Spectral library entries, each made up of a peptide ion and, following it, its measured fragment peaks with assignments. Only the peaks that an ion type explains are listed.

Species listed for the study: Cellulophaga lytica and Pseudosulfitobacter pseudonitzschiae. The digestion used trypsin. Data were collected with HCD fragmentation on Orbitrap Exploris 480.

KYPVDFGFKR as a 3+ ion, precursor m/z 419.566
120.0807 60 F immonium
136.0756 17 Y immonium
175.1191 35 y1
274.1559 7 b2-H2O
292.1681 7 b2
303.2166 7 y2
312.1555 32 int PVD
327.6899 41 y5^2+
385.2056 7 y6^2+
434.7396 9 y7^2+
450.2827 11 y3
483.2639 100 y8^2+
507.3040 41 y4
586.2914 7 b5-NH3
603.3127 13 b5
654.3716 39 y5
769.3997 80 y6
868.4676 35 y7
Confidence: almost certain